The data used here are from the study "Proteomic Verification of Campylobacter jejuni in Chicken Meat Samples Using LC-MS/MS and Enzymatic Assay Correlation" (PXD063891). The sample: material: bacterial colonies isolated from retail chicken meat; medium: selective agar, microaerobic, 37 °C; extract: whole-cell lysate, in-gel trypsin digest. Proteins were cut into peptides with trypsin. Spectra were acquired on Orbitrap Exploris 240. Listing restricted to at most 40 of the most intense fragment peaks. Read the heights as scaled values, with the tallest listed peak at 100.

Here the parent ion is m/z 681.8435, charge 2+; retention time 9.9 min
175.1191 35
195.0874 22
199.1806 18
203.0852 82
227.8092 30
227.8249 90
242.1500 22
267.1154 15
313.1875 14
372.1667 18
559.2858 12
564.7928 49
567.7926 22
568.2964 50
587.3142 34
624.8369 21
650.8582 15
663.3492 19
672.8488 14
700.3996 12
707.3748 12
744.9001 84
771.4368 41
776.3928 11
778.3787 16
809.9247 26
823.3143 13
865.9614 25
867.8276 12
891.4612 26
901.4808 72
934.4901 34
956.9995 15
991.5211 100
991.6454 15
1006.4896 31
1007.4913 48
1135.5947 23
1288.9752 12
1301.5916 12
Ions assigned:
ion	m/z
y1 +R	175.1191
y5	587.3142
y6 +I	700.3996
y7 +A	771.4368
y9 +GY	991.5211
y10^2+ +H	564.7928
b3 +AYH	372.1667
Rank 1: AYHGYAIPSIDR
Est. probability: 50%
Next best: AYHGYAIPSLDR 50%
Mass alone cannot separate the I and L versions.
Measured neutral mass: 1361.672 Da